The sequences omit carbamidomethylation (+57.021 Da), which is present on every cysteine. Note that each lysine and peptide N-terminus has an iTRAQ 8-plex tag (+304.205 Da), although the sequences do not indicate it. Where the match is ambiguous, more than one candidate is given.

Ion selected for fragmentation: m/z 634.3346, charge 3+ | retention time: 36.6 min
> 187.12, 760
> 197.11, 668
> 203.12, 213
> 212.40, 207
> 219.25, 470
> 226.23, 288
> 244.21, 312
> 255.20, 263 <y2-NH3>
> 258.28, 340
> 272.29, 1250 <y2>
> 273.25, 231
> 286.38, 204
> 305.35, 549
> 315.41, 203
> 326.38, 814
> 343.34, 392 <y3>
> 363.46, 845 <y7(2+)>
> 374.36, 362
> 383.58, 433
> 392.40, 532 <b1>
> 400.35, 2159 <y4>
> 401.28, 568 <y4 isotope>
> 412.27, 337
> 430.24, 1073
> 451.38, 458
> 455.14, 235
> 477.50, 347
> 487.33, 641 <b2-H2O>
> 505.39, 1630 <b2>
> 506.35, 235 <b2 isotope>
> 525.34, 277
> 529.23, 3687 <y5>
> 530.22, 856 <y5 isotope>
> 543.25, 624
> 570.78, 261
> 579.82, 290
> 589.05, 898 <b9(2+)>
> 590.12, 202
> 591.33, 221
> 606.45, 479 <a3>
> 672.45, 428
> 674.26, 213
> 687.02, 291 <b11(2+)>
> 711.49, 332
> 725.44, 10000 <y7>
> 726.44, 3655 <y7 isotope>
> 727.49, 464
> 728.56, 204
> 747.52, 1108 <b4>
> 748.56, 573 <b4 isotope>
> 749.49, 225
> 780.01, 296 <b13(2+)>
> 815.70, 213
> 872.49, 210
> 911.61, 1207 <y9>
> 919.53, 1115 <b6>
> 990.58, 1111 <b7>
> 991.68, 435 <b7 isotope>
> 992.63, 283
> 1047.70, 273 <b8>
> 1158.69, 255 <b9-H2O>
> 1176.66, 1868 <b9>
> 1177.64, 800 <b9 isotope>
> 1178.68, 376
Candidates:
1. SLELN[Deamidated]GAGEPVEGAPR - high, 95%
Mods: deamidation on N5
Mass error: -1.3 ppm
Neutral mass: 1899.982 Da
Residues the ladder does not order: E3-L4, N5-G6, P10-V11, P15-R16

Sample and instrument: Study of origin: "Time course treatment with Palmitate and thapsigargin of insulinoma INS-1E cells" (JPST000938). Species of origin: Rattus rattus. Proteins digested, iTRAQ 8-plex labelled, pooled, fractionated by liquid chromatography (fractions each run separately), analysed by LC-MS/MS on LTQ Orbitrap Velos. Recorded for this sample: material: INS-1E insulinoma cells; strain: INS-1E. Protein digestion was performed with trypsin. Acquired on LTQ Orbitrap Velos with CID. Fragments were measured at unit resolution, so match them within 0.5 m/z.